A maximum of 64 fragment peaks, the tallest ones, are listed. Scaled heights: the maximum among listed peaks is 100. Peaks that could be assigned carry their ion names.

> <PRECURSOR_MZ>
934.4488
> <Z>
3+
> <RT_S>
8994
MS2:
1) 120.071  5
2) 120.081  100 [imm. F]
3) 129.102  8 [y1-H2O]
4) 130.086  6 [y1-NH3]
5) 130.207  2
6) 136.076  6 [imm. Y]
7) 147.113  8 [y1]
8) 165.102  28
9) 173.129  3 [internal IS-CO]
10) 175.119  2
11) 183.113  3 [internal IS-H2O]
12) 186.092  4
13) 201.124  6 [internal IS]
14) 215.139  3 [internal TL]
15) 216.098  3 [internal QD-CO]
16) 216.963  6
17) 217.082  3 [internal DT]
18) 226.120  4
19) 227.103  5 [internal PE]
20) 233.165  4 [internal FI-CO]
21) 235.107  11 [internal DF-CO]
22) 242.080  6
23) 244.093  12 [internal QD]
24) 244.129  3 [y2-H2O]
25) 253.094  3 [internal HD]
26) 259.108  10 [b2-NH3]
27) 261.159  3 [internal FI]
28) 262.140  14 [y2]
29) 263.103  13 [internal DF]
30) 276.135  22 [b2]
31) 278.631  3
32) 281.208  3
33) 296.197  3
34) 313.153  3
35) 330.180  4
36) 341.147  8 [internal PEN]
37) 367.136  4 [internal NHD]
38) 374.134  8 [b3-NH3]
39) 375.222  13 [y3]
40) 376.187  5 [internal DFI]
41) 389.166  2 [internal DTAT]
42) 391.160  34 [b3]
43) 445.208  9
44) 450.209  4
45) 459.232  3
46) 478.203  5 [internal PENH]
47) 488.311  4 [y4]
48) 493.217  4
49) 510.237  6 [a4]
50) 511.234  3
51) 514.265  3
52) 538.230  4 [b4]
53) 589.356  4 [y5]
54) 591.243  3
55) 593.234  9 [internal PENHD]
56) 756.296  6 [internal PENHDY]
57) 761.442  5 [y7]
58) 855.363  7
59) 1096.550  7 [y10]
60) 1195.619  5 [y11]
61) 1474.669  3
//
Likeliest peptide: FQDFISIPENHDYVYGDTATLLDK (90%)
Chemical formula: C128H185N29O42
Calculated mass: 2800.3232 Da
Mass error: +0.5 ppm
Bonds covered: 11 of 23
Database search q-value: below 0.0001
Taxon: Proteus mirabilis
Order not fixed by the main ion series: F1-Q2, I5-Y13, Y15-D17, T18-A19

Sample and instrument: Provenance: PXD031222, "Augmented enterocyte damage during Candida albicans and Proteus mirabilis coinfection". The study covers Candida albicans and Proteus mirabilis HI4320. The sample: strain: HI4320; medium: KBM cell culture medium; treatment: none (unconditioned medium); time: 5 h. The protease used was trypsin. Tandem mass spectra were obtained on Q Exactive HF.